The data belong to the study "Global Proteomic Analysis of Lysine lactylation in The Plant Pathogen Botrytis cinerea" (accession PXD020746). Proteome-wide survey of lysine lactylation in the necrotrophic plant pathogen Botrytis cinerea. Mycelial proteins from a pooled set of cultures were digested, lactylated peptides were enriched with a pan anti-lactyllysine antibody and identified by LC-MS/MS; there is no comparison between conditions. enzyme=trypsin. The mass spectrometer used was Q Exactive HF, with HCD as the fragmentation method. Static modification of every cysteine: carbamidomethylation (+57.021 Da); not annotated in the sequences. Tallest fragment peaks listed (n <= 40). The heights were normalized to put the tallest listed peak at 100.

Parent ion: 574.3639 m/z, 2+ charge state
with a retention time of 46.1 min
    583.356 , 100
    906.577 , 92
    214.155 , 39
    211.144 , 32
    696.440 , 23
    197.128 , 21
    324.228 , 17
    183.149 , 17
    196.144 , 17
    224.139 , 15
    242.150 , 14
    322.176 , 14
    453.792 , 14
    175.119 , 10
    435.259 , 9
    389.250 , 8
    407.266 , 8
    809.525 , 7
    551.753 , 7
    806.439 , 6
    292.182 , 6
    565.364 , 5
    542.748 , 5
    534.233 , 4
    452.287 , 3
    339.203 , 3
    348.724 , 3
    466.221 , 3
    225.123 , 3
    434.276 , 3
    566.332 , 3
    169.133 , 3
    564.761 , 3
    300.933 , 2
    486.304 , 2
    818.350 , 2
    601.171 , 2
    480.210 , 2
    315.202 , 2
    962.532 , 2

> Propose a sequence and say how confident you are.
{"QLPLLPPK(+86.04)R": "very likely, 90%"}

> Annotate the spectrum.
y4 at 583.36, y7 at 906.58, a2 at 214.16, internal LP at 211.14, y5 at 696.44, internal LPL at 324.23, internal LP-CO at 183.15, b2-H2O at 224.14, b2 at 242.15, b3-NH3 at 322.18, y7++ at 453.79, y1 at 175.12, b4-NH3 at 435.26, y2 at 389.25, y6 at 809.53, y4++ at 292.18, b4 at 452.29, b3 at 339.20, y5++ at 348.72, b2-NH3 at 225.12, b4-H2O at 434.28, y4-NH3 at 566.33, y3 at 486.30

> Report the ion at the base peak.
The peak at m/z 583.356 belongs to y4, i.e. the last 4 residues (PPKR), charge 1+.

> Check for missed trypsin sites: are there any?
Zero.

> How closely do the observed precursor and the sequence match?
+0.7 ppm, based on a calculated m/z of 574.3635.